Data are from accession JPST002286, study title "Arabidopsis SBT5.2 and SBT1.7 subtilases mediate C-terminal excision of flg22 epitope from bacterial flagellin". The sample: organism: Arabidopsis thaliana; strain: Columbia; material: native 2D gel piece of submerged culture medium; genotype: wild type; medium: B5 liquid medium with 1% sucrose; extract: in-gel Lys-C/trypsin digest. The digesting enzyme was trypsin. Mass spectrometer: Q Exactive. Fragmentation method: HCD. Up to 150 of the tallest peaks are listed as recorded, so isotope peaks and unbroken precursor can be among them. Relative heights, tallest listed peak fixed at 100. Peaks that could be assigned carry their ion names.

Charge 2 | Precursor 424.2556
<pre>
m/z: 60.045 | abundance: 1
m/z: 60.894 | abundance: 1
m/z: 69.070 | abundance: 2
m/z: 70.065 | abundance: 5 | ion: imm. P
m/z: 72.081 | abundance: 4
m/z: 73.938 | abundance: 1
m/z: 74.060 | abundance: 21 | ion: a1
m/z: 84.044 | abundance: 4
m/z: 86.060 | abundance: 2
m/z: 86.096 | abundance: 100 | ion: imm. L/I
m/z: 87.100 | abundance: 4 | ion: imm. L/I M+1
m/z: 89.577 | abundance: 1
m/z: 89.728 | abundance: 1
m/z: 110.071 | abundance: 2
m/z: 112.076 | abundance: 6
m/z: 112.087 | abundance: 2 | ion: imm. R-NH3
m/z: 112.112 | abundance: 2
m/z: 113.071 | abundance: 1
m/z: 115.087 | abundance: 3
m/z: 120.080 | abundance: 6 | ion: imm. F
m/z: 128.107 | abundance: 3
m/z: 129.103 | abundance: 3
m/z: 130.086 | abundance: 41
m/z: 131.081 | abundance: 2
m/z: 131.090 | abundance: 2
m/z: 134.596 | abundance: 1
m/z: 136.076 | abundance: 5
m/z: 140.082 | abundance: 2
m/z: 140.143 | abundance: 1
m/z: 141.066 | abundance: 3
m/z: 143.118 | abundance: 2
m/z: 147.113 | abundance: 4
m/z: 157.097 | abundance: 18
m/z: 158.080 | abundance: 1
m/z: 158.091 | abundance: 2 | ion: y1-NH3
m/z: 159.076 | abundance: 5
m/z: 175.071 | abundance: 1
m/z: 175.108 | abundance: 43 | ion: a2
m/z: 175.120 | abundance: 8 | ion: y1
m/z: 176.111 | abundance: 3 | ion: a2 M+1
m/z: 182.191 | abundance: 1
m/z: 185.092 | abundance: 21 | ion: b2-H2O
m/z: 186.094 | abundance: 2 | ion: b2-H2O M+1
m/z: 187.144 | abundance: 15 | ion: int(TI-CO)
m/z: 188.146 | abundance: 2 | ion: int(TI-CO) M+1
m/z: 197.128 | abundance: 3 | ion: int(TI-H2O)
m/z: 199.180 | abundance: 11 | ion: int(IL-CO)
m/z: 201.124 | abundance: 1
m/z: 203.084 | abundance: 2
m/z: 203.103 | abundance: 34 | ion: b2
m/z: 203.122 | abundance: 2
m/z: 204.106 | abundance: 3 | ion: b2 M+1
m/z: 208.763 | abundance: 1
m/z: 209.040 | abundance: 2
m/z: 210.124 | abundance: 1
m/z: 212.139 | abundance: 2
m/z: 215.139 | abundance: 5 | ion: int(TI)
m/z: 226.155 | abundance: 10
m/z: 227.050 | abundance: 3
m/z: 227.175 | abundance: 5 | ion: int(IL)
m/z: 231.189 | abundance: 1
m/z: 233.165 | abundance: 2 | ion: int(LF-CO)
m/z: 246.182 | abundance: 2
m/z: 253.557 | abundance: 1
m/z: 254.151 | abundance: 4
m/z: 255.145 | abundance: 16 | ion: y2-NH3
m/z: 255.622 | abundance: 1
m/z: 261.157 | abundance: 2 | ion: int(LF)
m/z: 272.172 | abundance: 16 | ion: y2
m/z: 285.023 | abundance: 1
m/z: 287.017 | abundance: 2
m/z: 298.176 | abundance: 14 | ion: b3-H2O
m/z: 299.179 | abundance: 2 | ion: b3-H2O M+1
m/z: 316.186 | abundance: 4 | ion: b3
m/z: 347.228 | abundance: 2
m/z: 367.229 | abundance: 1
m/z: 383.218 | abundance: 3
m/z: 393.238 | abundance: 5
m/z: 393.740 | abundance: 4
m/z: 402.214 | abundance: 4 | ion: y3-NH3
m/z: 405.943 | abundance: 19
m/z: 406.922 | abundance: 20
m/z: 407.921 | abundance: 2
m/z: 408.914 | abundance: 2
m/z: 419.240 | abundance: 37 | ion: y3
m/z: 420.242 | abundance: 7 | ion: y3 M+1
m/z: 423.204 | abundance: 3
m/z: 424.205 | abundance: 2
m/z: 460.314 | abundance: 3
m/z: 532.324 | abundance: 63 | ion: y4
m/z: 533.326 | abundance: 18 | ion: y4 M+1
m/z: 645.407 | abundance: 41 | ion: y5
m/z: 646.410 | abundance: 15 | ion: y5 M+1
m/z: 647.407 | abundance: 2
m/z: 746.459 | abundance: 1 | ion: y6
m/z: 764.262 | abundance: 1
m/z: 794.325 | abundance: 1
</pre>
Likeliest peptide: TTILFPR
Match confidence: high
Modified residues: none | Formula: C40H66N10O10 | Calculated monoisotopic mass: 846.4963 Da | Precursor mass error: +0.4 ppm | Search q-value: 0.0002 | Residues the ladder does not order: none